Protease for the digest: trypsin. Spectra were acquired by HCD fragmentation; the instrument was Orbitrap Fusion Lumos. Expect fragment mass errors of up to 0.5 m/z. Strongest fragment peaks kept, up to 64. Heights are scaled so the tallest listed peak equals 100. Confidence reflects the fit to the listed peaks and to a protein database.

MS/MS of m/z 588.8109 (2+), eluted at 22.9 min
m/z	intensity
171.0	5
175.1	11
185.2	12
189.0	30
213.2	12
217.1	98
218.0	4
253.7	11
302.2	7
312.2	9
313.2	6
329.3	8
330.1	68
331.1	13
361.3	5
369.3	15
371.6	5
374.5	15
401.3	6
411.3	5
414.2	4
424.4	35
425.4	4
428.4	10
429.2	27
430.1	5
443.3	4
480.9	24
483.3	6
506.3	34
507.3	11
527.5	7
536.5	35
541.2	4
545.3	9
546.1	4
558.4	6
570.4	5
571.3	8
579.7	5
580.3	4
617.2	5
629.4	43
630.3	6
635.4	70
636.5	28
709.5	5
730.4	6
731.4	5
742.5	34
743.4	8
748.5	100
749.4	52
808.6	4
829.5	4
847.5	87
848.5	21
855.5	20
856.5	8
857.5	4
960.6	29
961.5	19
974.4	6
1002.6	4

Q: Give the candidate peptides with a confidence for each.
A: SEIVIEHGHR
Estimated confidence: confident

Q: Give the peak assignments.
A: 175.1 y(1), 189.0 a(2), 217.1 b(2), 302.2 a(3), 312.2 y(2) or b(3)-H2O, 330.1 b(3), 369.3 y(3), 401.3 a(4), 411.3 b(4)-H2O, 424.4 y(7)++, 429.2 b(4), 430.1 b(4) 13C, 480.9 y(8)++, 506.3 y(4), 507.3 y(4) 13C, 545.3 y(9)++, 617.2 y(5)-H2O, 635.4 y(5), 636.5 y(5) 13C, 730.4 y(6)-H2O, 748.5 y(6), 749.4 y(6) 13C, 808.6 b(7), 829.5 y(7)-H2O, 847.5 y(7), 848.5 y(7) 13C, 960.6 y(8), 961.5 y(8) 13C, 1002.6 b(9)

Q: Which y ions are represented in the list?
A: y1, y3, y4, y5, y6, y7, y8 and y9.

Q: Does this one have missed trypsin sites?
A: Count: 0.

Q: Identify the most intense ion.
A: m/z 748.5 is assigned as y(6), that is, the last 6 residues (IEHGHR), charge 1+.

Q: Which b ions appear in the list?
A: b2, b3, b4, b7 and b9.